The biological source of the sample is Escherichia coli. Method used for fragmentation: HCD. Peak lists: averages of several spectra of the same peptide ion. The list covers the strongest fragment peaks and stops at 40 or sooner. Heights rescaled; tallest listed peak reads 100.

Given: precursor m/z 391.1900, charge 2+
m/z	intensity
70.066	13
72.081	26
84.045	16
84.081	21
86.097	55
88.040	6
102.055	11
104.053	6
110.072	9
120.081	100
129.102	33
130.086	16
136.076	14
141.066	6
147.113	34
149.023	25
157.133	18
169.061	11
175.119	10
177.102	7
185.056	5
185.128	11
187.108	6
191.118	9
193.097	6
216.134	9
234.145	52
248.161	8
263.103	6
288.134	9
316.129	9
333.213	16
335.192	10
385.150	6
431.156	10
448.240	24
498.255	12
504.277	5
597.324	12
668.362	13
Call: EGFDVSK
Est. probability: 0.99
Not ruled out: nothing close
Chemical formula: C34H52N8O13; Theoretical neutral mass: 780.3654 Da; Explained intensity: 60%; Backbone bonds with an ion: 4 of 6; Protein match: Outer membrane lipoprotein Blc (blc, P0A901); Protein positions: 162-168; Organism: Escherichia coli; Order taken from the database: E1-F3
Matched peaks:
72.081	immonium V
84.045	immonium E-H2O
84.081	immonium K-NH3
88.040	immonium D
102.055	a1
120.081	immonium F
129.102	y1-H2O
130.086	y1-NH3
147.113	y1
169.061	b2-H2O
187.108	int(VS)
216.134	y2-H2O
234.145	y2
263.103	int(FD)
316.129	b3-H2O
333.213	y3
431.156	b4-H2O
448.240	y4